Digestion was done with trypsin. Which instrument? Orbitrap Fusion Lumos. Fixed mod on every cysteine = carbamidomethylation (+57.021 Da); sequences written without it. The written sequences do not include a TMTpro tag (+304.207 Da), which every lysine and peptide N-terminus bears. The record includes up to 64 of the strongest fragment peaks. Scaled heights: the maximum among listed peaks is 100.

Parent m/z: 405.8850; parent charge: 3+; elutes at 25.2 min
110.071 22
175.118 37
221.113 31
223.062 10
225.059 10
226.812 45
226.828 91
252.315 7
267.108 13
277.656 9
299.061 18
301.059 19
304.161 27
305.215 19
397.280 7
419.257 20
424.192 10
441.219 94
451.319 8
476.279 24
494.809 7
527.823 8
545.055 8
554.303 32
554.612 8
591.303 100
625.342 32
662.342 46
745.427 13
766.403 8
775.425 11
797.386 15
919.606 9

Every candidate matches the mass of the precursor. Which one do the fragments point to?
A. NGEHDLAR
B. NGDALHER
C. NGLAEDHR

Answer: B (NGDALHER).

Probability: 99%
Ions assigned: 110.07 is immonium H, 175.12 is y1, 221.11 is y3²⁺, 267.11 is internal HE, 277.66 is y4²⁺, 304.16 is y2, 305.22 is whole tag, 419.26 is b1, 424.19 is y3-NH3, 441.22 is y3, 476.28 is b2, 554.30 is y4, 591.30 is b3, 625.34 is y5, 662.34 is b4, 775.43 is b5, 797.39 is y7